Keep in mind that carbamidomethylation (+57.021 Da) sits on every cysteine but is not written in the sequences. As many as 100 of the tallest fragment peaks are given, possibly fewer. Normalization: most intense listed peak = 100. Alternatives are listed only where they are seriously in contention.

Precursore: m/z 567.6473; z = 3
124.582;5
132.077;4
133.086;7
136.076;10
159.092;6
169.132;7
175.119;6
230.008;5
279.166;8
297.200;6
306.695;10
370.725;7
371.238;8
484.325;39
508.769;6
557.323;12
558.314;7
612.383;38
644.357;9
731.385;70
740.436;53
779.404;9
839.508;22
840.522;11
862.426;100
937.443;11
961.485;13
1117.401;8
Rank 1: RLTIQQVMSSPWVR
Reliability: 99%
PTMs: none | Chemical formula: C75H125N23O20S | Calculated monoisotopic mass: 1699.9192 Da | Precursor mass error: +0.5 ppm | Share of listed intensity explained: 81% | Bonds covered: 9 of 13 | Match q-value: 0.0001 | Species: Trichoplusia ni | Observed mass: 1699.920 Da | Residues the ladder does not order: R1-T3, P11-V13
Fragment annotation:
ion	m/z
Imm-W	159.09
y1	175.12
y4(2+)	279.17
b5(2+)	306.70
b6(2+)	370.73
b3	371.24
b4	484.33
y4	557.32
b5	612.38
y5	644.36
y6	731.39
b6	740.44
b7	839.51
y7	862.43
y8	961.49

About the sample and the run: The study's record names Spodoptera frugiperda and Trichoplusia ni. Conditions of this sample: strain: High Five; material: cells; extract: tryptic peptides, high pH reversed-phase prefractionated; method: MaxQuant Andromeda peak list, HCD FTMS. The digesting enzyme was trypsin. Fragments with a clear isotope pattern were recalculated as singly charged ions.